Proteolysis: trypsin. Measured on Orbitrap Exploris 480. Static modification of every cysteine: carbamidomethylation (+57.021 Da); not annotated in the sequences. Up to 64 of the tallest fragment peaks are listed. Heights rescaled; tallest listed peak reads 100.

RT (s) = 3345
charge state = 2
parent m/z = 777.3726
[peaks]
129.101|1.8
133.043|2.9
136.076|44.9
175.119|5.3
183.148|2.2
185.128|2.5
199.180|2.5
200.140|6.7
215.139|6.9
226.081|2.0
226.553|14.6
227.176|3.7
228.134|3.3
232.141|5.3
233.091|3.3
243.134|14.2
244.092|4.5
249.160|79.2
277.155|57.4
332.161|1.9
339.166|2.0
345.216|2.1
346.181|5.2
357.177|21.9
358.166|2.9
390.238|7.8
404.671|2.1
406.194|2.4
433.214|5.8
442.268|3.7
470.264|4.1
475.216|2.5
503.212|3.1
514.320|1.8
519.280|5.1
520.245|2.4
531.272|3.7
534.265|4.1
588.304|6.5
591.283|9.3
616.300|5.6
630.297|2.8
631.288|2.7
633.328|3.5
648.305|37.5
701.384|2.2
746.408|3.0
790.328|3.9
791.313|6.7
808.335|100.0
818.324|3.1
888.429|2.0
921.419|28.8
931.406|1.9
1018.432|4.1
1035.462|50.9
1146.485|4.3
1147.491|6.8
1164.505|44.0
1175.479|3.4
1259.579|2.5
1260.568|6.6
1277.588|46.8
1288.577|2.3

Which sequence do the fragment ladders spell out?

The precursor, m/z 777.3726 with charge state 2+, has neutral mass 1552.731 Da.

y series (read from the C-terminus; start 19.018, water plus a proton):
y1 175.119: +156.101 = R
y2 232.141: +57.022 = G
y3 346.181: +114.040 = N
y4 433.214: +87.033 = S
y5 534.265: +101.051 = T
y6 591.283: +57.018 = G
y7 648.305: +57.022 = G
y8 808.335: +160.030 = C(+57.02)
y9 921.419: +113.084 = L/I
y10 1035.462: +114.043 = N
y11 1164.505: +129.043 = E
y12 1277.588: +113.083 = L/I
From the final y ion to the whole peptide (MH+): 276.15 = possibly L/I + Y

In the b series, reading runs from the N-terminus and begins at a proton (1.007):
b2 277.155: +276.148 = possibly L/I + Y
b3 390.238: +113.083 = L/I
b4 519.280: +129.042 = E
b5 633.328: +114.048 = N
b6 746.408: +113.080 = L/I

These singly charged ions give only part of the sequence: (276.148 Da)LENLCGGTSNGR. I and L are not distinguished.

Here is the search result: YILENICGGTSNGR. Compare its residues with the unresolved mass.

The gap of 276.148 is YI, calculated 276.147.
The peptide's calculated mass is 1552.730 Da.

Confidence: 99%
Ions assigned:
* 133.043 = imm. C(cam)
* 136.076 = imm. Y
* 175.119 = y1
* 199.180 = int. IL-CO
* 200.140 = int. NI-CO
* 215.139 = int. LE-CO
* 226.081 = int. EN-H2O
* 227.176 = int. IL
* 228.134 = int. NI
* 232.141 = y2
* 243.134 = int. LE
* 244.092 = int. EN
* 249.160 = a2
* 277.155 = b2
* 339.166 = int. LEN-H2O
* 346.181 = y3
* 357.177 = int. LEN
* 390.238 = b3
* 404.671 = y8²⁺
* 433.214 = y4
* 519.280 = b4
* 534.265 = y5
* 591.283 = y6
* 616.300 = b5-NH3
* 630.297 = y7-H2O
* 633.328 = b5
* 648.305 = y7
* 746.408 = b6
* 790.328 = y8-H2O
* 791.313 = y8-NH3
* 808.335 = y8
* 888.429 = b7-H2O
* 921.419 = y9
* 1018.432 = y10-NH3
* 1035.462 = y10
* 1146.485 = y11-H2O
* 1164.505 = y11
* 1259.579 = y12-H2O
* 1260.568 = y12-NH3
* 1277.588 = y12